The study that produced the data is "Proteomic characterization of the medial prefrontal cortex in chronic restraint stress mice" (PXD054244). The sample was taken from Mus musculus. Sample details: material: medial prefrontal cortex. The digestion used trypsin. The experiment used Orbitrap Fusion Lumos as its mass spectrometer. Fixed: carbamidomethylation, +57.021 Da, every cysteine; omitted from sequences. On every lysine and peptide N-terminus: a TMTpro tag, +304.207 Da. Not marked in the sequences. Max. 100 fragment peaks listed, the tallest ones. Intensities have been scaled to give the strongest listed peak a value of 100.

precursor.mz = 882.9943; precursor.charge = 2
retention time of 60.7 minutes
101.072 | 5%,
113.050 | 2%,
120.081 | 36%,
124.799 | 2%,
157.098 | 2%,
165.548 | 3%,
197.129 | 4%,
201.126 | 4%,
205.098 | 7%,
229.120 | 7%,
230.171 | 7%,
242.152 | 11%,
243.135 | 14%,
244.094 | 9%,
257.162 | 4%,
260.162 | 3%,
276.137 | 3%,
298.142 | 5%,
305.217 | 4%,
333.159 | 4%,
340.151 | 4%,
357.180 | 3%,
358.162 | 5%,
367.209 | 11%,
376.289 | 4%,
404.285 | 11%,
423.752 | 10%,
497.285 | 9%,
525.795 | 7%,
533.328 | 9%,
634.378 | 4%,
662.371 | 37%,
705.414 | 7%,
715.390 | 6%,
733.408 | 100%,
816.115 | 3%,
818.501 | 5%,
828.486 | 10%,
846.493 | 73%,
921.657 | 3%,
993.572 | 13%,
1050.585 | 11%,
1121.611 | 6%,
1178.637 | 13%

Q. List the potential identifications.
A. VEEAIFGAGVLDQL
How sure: 0.99

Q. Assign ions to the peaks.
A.
101.072,imm(Q)
120.081,imm(F)
157.098,int. GV
201.126,int. LD-CO
205.098,int. FG
229.120,int. LD
242.152,y2-H2O
243.135,y2-NH3
244.094,int. DQ
260.162,y2
276.137,int. FGA
305.217,intact tag
333.159,int. FGAG
357.180,y3-H2O
358.162,y3-NH3
376.289,a1
404.285,b1
533.328,b2
634.378,a3
662.371,b3
705.414,a4
733.408,b4
818.501,a5
828.486,b5-H2O
846.493,b5
1050.585,b7
1121.611,b8
1178.637,b9

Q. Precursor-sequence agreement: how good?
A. m/z (calc) = 882.9888; error = +6.3 ppm.

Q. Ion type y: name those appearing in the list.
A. y2.

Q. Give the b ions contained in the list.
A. b1, b2, b3, b4, b5, b7, b8 and b9.

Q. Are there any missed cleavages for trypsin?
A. No site was missed.